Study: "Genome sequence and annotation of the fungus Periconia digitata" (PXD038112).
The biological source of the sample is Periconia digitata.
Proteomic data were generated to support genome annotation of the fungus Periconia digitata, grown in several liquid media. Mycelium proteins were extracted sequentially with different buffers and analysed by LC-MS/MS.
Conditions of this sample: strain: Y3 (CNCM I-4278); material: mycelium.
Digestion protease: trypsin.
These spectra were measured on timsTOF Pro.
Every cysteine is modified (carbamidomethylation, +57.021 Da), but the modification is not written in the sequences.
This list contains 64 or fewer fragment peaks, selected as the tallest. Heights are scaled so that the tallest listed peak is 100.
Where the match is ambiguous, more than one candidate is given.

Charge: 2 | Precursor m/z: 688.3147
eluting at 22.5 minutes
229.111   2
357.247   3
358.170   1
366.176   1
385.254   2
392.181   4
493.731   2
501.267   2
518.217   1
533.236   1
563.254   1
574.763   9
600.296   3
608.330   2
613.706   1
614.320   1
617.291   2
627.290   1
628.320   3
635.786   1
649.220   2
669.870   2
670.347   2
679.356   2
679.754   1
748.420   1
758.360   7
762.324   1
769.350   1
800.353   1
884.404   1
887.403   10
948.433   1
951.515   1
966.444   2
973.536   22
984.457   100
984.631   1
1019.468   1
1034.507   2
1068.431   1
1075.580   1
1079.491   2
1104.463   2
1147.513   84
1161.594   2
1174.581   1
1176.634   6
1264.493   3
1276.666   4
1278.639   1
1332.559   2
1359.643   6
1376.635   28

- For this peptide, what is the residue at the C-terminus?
  Arginine, R.

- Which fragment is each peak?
  y3 +LPR 385.25, y6 +EED 758.36, y7 +E 887.40, y8 +P 984.46, y9 +Y 1147.51, b3 +VEY 392.18, b9 1104.46, y8-H2O 966.44

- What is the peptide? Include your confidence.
  VEYPEEEDLPR
ID confidence: 0.99

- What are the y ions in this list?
  y3, y6, y7, y8 and y9.

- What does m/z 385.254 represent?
  m/z: 385.254 | Ion: y3 | Description: the last 3 residues (LPR), charge 1+